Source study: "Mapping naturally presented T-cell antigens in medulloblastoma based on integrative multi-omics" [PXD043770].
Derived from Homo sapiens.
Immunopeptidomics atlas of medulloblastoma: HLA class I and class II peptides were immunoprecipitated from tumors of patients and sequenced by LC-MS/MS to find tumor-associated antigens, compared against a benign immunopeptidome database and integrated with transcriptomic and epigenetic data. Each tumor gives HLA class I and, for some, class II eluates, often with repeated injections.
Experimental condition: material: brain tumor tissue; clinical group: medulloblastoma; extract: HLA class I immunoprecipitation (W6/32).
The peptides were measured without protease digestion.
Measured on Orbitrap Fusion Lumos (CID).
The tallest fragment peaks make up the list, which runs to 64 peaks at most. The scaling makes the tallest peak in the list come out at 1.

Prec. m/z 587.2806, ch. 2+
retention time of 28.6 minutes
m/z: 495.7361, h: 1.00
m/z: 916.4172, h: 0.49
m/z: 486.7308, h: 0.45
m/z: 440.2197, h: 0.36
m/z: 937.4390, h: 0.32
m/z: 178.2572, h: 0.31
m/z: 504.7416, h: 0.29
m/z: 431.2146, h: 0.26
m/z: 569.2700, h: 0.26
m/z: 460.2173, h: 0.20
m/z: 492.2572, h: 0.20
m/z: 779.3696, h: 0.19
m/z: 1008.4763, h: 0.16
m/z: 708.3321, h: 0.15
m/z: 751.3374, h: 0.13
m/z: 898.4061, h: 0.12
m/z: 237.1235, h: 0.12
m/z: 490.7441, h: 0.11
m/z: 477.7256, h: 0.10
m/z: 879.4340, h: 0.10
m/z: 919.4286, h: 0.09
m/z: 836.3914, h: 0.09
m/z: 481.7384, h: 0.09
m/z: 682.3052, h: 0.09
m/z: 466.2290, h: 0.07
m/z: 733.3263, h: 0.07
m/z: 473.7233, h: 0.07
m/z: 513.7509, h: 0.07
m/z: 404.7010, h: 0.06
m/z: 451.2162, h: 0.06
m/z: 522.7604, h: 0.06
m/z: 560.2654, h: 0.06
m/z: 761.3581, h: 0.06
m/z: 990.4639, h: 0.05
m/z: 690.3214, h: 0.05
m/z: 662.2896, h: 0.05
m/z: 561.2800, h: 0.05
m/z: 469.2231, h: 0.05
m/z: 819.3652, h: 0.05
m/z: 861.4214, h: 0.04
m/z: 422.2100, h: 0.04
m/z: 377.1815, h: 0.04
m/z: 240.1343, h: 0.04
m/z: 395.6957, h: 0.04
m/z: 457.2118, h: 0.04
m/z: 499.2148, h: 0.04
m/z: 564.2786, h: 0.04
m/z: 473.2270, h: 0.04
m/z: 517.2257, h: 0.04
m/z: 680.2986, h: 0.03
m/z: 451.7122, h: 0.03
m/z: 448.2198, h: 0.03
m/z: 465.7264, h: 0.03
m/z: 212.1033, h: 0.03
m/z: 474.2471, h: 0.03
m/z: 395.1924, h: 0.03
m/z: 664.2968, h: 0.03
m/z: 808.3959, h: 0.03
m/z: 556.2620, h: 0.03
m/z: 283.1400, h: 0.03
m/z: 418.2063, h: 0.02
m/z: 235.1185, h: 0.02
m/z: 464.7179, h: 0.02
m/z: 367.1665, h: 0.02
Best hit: [Acetyl]-SKPHSEAGTAF
Confidence in the match: very strong, 99%
PTMs: acetylation on the N-terminus
Formula: C51H76N14O18
Calculated monoisotopic mass: 1172.5462 Da
Error: +0.4 ppm
Share of listed intensity explained: 58%
Source protein: Pyruvate kinase PKM (PKM, P14618)
Organism: Homo sapiens
Observed mass: 1172.547 Da
Order not fixed by the main ion series: S5-E6
Ion assignments:
235.12	internal PH
237.12	y2
240.13	b2-H2O
377.18	y4-H2O
395.19	y4
448.22	y5-H2O
460.22	b9-H2O^2
466.23	y5
469.22	b9^2
474.25	b4-H2O
492.26	b4
495.74	b10-H2O^2
504.74	b10^2
513.75	y10-H2O^2
522.76	y10^2
561.28	b5-H2O
664.30	y7-H2O
682.31	y7
690.32	b6-H2O
708.33	b6
761.36	b7-H2O
779.37	b7
808.40	a8
819.37	y8
836.39	b8
898.41	y9-H2O
916.42	y9
919.43	b9-H2O
937.44	b9
990.46	b10-H2O
1008.48	b10